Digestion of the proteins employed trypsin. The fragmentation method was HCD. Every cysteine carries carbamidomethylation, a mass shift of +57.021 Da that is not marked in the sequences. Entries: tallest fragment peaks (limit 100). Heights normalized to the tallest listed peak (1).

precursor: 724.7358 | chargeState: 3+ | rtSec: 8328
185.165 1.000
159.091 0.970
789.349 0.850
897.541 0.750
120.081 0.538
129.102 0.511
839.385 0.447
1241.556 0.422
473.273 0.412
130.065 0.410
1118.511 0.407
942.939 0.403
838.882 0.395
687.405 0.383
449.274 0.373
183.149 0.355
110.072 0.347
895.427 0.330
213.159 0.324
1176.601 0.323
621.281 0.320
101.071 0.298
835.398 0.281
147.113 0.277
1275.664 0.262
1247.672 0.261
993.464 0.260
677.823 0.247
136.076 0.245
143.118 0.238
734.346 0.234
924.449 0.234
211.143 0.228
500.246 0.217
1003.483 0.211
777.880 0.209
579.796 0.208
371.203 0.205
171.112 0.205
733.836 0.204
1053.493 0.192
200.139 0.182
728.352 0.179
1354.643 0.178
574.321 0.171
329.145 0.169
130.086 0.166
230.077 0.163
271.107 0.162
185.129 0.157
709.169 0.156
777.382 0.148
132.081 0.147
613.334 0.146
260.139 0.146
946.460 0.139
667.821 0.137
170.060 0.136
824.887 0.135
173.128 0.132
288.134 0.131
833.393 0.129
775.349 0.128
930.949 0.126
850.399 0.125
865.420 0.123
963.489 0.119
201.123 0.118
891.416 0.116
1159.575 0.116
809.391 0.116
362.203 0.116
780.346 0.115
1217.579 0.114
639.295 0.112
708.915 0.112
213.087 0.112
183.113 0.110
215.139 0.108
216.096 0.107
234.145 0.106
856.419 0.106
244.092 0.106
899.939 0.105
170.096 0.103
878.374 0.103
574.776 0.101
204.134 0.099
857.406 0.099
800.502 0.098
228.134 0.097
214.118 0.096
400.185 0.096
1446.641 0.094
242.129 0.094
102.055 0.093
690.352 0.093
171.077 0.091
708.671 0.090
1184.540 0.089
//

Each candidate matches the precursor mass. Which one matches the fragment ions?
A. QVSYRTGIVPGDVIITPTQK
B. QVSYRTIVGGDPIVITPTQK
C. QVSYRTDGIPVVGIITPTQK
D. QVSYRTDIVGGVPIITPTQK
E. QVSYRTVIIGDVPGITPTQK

QVSYRTDIVGGVPIITPTQK, candidate D.

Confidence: very high
Peaks accounted for: 101.07 = a1 | 129.10 = y1-H2O | 130.09 = y1-NH3 | 136.08 = imm Y | 147.11 = y1 | 200.14 = a2 | 214.12 = internal-VGG | 228.13 = b2 | 449.27 = y8 2+ | 473.27 = y4 | 574.32 = y5 | 579.80 = b11-H2O 2+ | 687.41 = y6 | 850.40 = b7 | 897.54 = y8 | 946.46 = b8-NH3 | 963.49 = b8 | 1159.58 = b11-NH3 | 1176.60 = b11 | 1247.67 = a12 | 1275.66 = b12